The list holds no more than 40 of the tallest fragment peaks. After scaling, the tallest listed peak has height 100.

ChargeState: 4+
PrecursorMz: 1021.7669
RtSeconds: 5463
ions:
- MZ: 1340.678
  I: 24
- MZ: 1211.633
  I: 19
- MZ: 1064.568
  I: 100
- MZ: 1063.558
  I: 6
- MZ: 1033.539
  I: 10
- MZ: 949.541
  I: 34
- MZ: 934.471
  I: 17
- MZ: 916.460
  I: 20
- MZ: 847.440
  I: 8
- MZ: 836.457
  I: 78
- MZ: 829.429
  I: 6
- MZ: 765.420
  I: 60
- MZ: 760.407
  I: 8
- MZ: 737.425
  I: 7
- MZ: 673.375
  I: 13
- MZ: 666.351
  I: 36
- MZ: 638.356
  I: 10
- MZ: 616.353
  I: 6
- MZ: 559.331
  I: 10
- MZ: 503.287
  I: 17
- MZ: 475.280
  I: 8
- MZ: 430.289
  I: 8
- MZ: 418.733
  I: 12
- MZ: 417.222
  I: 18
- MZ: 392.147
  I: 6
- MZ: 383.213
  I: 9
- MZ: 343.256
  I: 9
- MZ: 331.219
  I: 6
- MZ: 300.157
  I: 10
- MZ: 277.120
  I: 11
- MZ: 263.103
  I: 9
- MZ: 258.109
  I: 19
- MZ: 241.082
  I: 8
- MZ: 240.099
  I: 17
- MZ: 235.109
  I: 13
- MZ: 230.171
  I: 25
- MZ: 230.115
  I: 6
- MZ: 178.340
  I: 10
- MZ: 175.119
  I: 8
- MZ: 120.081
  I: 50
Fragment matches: 120.081 -> F immonium | 175.119 -> y1 | 230.171 -> whole tag | 331.219 -> b1 | 417.222 -> y3 | 430.289 -> b2 | 559.331 -> b3 | 616.353 -> b4 | 673.375 -> b5 | 760.407 -> b6 | 829.429 -> b7-H2O | 847.440 -> b7 | 916.460 -> b8-H2O | 934.471 -> b8 | 1033.539 -> b9 | 1063.558 -> y9
Putative peptide: [TMT6plex]-TVEGGSSSVFSMFDQTQIQEFK[TMT6plex]EAFTVIDQNR
Confidence: high, 90%
Other candidates: none found
Chemical formula: C174[13C]8H281N43[15N]2O59S
Monoisotopic mass: 4083.0301 Da
Backbone bonds with an ion: 12 of 31
Protein: Myosin regulatory light chain 11 (MYL11, Q96A32)
Protein's organism: Homo sapiens
Observed mass: 4083.038 Da
Order not shown by the fragments: F10-E23, A24-D29, Q30-N31

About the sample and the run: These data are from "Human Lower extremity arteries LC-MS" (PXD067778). The sample comes from Homo sapiens. The study screens proteins in lower extremity arteries from patients with type 2 diabetes and from non-diabetic controls to find therapeutic targets for diabetic vascular complications. Three diabetic and three control artery samples, obtained at amputation, were labelled with a 6-plex TMT and measured together in repeated injections. Enzyme: trypsin. How were the spectra acquired? On TripleTOF 5600, using HCD.